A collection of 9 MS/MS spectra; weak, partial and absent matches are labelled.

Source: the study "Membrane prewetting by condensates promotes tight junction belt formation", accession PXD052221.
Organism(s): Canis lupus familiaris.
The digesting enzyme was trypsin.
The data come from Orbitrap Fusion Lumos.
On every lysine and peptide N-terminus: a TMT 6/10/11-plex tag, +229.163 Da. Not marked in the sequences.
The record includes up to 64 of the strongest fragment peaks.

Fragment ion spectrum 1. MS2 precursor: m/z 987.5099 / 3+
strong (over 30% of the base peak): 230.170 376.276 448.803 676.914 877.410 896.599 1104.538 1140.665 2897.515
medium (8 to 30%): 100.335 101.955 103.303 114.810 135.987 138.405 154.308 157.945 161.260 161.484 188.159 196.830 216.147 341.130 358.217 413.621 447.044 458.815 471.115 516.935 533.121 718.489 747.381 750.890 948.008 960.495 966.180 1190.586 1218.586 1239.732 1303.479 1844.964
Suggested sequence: TSQN[Deamidated]SELNNM[Oxidation]QDLVEDYKK
Match probability: 0.40
Runners-up: TSQNSELN[Deamidated]NM[Oxidation]QDLVEDYKK (0.25); TSQ[Deamidated]NSELNNM[Oxidation]QDLVEDYKK (0.10)
Neutral mass: 2959.508 Da
Peak labels for the first candidate:
230.170	cleaved tag
1104.538	b8+
448.803	y3++
1140.665	y5+
376.276	y1+
877.410	b6+
896.599	y3+
676.914	y7++
1218.586	b9+
1239.732	y6+
1190.586	a9+
966.180	p-CH4SO+++

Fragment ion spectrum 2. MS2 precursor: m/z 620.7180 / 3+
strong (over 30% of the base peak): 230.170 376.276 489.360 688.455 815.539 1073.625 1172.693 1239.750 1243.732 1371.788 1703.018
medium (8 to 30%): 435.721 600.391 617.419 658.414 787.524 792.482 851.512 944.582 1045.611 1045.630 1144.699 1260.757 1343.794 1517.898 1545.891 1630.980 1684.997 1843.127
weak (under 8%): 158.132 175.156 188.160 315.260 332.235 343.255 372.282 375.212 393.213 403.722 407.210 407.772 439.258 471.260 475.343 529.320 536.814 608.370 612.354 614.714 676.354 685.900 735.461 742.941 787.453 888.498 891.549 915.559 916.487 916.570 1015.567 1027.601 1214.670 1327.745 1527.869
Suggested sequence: unknown
Neutral mass: 1859.132 Da

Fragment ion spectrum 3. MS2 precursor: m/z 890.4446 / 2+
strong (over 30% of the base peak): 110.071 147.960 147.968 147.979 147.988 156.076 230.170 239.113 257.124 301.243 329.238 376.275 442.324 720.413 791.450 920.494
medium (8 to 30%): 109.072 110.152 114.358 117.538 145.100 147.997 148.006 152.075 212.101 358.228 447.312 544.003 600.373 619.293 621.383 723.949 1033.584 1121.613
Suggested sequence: VLYDAELSQM[Oxidation]QTH
Match probability: 0.99
Mods: oxidation on M10 | Precursor error: +1.9 ppm | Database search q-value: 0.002 | Neutral mass: 1778.875 Da | Order not shown by the fragments: Y3-D4, S8-Q11
Peak labels:
230.170	cleaved tag
156.076	y1+
920.494	b6+
329.238	b1+
720.413	b4+
301.243	a1+
791.450	b5+
110.071	Imm-H
239.113	y2-H2O+
257.124	y2+
442.324	b2+
1033.584	b7+

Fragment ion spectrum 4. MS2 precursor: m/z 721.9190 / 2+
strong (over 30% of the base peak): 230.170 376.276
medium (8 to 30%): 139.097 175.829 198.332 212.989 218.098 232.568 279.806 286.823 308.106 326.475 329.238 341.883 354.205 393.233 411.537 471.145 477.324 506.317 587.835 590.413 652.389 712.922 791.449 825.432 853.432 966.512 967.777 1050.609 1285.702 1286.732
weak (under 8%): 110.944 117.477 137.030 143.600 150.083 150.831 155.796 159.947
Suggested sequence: YLEW[Dioxidation]LTK
Match probability: 0.90
Mods: dioxidation on W4 | Precursor error: +0.8 ppm | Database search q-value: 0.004 | Neutral mass: 1441.823 Da | Order not shown by the fragments: E3-W4
Peak labels:
230.170	cleaved tag
376.276	y1+
393.233	b1+
477.324	y2+
1050.609	y6+
506.317	b2+
712.922	p-H2O++
590.413	y3+
966.512	b5+
853.432	b4+
791.449	y4-NH3+
825.432	a4+

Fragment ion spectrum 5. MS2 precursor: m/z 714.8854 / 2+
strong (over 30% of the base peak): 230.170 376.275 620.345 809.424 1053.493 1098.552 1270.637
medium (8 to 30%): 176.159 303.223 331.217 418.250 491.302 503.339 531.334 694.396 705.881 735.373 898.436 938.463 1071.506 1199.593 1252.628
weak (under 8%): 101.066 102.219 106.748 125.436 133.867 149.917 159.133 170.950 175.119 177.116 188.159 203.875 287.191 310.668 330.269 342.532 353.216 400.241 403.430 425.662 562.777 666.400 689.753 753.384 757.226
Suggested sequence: TSLYDEDK
Match probability: 0.99
Mods: only the fixed ones | Precursor error: +0.9 ppm | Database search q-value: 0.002 | Protein: Acetyl-CoA carboxylase 1 (ACACA, A0A8C0RX08) | Neutral mass: 1427.756 Da | Order not shown by the fragments: none
Peak labels:
230.170	cleaved tag
376.275	y1+
809.424	b5+
1053.493	b7+
620.345	y3+
1098.552	y7+
531.334	b3+
418.250	b2+
898.436	y5+
331.217	b1+
735.373	y4+
503.339	a3+
705.881	p-H2O++
938.463	b6+
694.396	b4+
491.302	y2+
303.223	a1+
400.241	b2-H2O+
666.400	a4+

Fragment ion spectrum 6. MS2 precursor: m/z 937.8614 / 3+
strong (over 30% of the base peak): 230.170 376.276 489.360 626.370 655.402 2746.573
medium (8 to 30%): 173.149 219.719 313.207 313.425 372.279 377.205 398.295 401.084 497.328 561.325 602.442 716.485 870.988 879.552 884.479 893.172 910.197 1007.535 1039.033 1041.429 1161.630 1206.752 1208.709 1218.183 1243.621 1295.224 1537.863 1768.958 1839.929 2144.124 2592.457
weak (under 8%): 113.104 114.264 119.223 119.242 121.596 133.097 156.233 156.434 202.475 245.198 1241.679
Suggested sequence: M[Oxidation]LAEPLKDNDTEVYNIIK at M+2
Match probability: 0.90
Mods: oxidation on M1 | Protein: Serine hydroxymethyltransferase (SHMT1, A0A8C0RW38) | Neutral mass: 2810.562 Da (M+2 peak) | Order not shown by the fragments: L2-A3, E4-D10, T11-V13
Peak labels:
230.170	cleaved tag
376.276	y1+
626.370	b4-CH4SO+
489.360	y2+
2144.124	b15-CH4SO+
497.328	b3-CH4SO+
1537.863	b10-CH4SO+
1208.709	y8+
602.442	y3+
879.552	y5+
377.205	b1+
716.485	y4+
561.325	b3+
1039.033	b14-NH3++

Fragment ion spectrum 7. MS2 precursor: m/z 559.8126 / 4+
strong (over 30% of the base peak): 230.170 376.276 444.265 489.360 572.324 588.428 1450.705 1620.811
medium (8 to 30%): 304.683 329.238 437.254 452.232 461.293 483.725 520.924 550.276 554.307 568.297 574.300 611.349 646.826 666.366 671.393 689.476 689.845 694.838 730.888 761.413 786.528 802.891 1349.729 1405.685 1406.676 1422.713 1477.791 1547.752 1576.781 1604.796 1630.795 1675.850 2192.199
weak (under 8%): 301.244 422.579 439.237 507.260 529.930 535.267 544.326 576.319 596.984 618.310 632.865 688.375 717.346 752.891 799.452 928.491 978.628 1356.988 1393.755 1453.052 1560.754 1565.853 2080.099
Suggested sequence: VDQVQEIVTGNPTVIK + a calcium ion in place of two protons (+37.947 Da) (site open)
Match probability: 0.90
Protein: Ras GTPase-activating-like protein IQGAP1 (IQGAP1, A0A8C0RAA7) | Neutral mass: 2235.221 Da
Peak labels:
489.360	y2+
376.276	y1+
572.324	b3+
1450.705	b11+
588.428	y3+
444.265	b2+
230.170	cleaved tag
1422.713	a11+
689.476	y4+
1630.795	b13-H2O+
671.393	b4+
786.528	y5+
329.238	b1+
1547.752	b12+
1565.853	y12+
544.326	a3+
799.452	b5+
301.244	a1+

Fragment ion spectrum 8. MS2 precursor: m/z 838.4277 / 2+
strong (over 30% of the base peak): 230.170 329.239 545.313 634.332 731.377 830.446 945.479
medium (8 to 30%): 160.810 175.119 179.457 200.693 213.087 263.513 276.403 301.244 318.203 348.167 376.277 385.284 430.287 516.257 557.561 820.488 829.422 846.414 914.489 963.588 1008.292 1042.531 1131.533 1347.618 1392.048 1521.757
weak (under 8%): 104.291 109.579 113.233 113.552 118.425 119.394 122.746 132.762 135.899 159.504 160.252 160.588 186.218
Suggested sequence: VTDADVPDTPAW[Trp->Kynurenin]R
Match probability: 0.90
Mods: oxidation to kynurenine on W12 | Precursor error: -0.5 ppm | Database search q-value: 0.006 | Protein: Cadherin-1 (CDH1, F1PAA9) | Neutral mass: 1674.841 Da | Order not shown by the fragments: A4-D5, P7-D8, T9-W12
Peak labels:
230.170	cleaved tag
634.332	y5+
731.377	b5+
945.479	y8+
545.313	b3+
329.239	b1+
830.446	b6+
1042.531	b8+
846.414	y7+
829.422	p-H2O++
301.244	a1+
516.257	y4-NH3+
175.119	y1+
430.287	b2+
1131.533	y10+
348.167	y2-NH3+
1347.618	y12+
213.087	int PD

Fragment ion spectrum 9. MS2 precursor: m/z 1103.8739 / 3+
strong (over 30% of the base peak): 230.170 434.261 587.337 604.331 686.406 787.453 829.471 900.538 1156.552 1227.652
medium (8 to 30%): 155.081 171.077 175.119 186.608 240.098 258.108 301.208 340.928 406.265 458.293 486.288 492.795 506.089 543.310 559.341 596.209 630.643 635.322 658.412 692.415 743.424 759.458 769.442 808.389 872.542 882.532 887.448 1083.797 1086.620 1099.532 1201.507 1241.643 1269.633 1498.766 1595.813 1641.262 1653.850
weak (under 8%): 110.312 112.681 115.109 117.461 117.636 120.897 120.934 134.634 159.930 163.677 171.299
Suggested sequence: GFP[Oxidation]GP[Oxidation]P[Oxidation]GPDGLP[Oxidation]GSMGPP[Oxidation]GTPSVDHGFLVTR
Match probability: 0.30
Runners-up: GFP[Oxidation]GP[Oxidation]P[Oxidation]GPDGLPGSM[Oxidation]GPP[Oxidation]GTPSVDHGFLVTR (0.05)
Neutral mass: 3308.600 Da
Peak labels for the first candidate:
829.471	y7+
434.261	b2+
1227.652	y11+
230.170	cleaved tag
604.331	b4+
1156.552	b10+
1099.532	b9+
887.448	b7+
1241.643	a11+
240.098	int P[Oxidation]GS-H2O
1269.633	b11+
1498.766	y14+
692.415	y6+
258.108	int P[Oxidation]GS
1595.813	y15+
175.119	y1+
406.265	a2+